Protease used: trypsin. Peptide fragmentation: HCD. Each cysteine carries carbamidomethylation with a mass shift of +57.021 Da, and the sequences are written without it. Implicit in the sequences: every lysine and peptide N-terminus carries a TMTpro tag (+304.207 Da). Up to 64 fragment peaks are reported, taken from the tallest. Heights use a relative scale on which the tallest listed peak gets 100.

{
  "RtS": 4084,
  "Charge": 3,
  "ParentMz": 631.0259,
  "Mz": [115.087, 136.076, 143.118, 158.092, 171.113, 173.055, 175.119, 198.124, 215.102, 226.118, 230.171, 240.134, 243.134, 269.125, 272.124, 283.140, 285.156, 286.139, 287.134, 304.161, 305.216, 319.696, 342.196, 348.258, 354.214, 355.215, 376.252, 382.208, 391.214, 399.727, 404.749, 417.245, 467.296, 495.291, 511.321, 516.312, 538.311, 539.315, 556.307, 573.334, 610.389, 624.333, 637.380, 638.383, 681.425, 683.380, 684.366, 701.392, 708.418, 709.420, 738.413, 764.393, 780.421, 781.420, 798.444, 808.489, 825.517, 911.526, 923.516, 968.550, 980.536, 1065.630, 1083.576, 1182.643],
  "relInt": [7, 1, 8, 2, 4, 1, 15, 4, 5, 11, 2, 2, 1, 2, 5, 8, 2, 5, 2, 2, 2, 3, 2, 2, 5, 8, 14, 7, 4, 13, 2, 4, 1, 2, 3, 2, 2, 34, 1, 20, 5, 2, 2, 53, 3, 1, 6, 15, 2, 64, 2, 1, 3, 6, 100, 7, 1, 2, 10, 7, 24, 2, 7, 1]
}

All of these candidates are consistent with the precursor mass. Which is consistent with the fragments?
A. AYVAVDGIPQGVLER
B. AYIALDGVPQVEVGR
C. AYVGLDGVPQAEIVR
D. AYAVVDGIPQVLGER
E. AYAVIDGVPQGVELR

Option A.

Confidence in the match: very high, 99%
Fragment annotation:
798.444 y7
709.420 b4
638.383 b3
539.315 b2
980.536 b7
573.334 y5
701.392 y6
175.119 y1
376.252 b1
399.727 y7^2+
226.118 int. PQ
923.516 b6
283.140 int. PQG
143.118 int. VA-CO
968.550 y9
382.208 int. PQGV
1083.576 y10
808.489 b5
781.420 y7-NH3
684.366 y6-NH3
610.389 a3
272.124 int. VDG
215.102 int. VD
286.139 int. AVD
391.214 y7-NH3^2+
417.245 y3
198.124 int. PQ-CO
171.113 int. VA
511.321 a2
681.425 a4
304.161 y2
495.291 int. PQGVL
342.196 y6-H2O^2+
624.333 int. PQGVLE
348.258 a1
158.092 y1-NH3
305.216 intact tag
285.156 int. QGV
287.134 y2-NH3
516.312 y4
911.526 y8
243.134 int. LE
683.380 y6-H2O
136.076 Y immonium
1182.643 y11
173.055 int. DG
556.307 y5-NH3